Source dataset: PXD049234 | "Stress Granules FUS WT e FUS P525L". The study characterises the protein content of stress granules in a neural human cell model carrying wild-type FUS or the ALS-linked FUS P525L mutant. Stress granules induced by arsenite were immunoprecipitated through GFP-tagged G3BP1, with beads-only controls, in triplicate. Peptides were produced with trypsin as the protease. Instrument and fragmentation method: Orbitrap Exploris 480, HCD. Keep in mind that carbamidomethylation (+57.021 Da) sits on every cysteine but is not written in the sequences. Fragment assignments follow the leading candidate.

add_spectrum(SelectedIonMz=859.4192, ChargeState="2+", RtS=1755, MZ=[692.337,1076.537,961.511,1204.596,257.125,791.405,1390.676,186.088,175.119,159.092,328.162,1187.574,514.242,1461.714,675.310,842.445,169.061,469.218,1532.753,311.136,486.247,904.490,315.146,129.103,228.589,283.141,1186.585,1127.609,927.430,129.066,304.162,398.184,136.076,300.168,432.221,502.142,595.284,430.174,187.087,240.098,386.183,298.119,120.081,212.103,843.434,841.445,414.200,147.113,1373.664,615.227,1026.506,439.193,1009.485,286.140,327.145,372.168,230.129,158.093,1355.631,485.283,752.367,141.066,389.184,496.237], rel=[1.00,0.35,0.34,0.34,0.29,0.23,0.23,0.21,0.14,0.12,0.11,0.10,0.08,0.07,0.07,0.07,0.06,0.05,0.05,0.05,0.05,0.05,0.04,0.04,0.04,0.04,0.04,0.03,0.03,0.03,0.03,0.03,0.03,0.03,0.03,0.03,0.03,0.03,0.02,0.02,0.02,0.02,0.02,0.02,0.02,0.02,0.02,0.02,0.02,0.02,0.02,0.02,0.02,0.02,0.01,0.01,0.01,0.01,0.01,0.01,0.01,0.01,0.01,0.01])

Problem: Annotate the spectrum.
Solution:
y1: 175.119
y2: 304.162
y3: 432.221
y4: 595.284
y5: 692.337
y6: 791.405
y7: 904.490
y8: 961.511
y9: 1076.537
y10: 1204.596
y11: 1390.676
y12: 1461.714
y13: 1532.753
b2: 186.088
b3: 257.125
b4: 328.162
b5: 514.242
b9: 927.430
b10: 1026.506
y5-NH3: 675.310
y10-H2O: 1186.585
y10-NH3: 1187.574
b2-NH3: 169.061
b3-NH3: 240.098
b4-NH3: 311.136
a2: 158.093
a4: 300.168
a5: 486.247
int DGL: 286.140
int WQ: 315.146
int AWQ: 386.183
int PYQ: 389.184
int QDGL: 414.200
int WQD: 430.174
imm(Y): 136.076
imm(W): 159.092

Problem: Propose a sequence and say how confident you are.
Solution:
#1 GQAAWQDGLVPYQER, 0.99

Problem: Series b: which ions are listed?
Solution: b2, b3, b4, b5, b9 and b10.